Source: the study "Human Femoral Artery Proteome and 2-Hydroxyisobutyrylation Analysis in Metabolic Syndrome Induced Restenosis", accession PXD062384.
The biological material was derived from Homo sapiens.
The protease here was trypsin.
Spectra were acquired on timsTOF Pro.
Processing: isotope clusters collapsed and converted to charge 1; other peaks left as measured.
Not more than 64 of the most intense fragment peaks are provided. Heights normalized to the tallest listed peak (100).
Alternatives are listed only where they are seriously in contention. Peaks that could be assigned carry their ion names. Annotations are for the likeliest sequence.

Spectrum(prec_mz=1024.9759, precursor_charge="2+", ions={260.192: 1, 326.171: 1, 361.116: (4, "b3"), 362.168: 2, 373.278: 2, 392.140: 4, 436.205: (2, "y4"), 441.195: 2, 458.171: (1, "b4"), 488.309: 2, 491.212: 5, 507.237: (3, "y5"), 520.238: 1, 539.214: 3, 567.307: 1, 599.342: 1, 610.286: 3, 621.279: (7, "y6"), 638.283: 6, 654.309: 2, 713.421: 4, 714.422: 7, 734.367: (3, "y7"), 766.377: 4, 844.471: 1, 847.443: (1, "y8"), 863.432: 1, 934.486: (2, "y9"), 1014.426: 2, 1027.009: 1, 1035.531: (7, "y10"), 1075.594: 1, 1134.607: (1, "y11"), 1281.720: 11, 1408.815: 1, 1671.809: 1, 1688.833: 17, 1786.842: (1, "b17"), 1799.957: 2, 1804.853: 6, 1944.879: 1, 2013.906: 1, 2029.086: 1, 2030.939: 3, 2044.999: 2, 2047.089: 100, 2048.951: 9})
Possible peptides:
  NMDPLNDNVTSLLNASSDK picked at isotope +1 - fairly high
Modified residues: none; Elemental formula: C83H138N24O34S; Bond coverage: 11 of 18; Precursor neutral mass: 2047.937 Da (M+1 peak)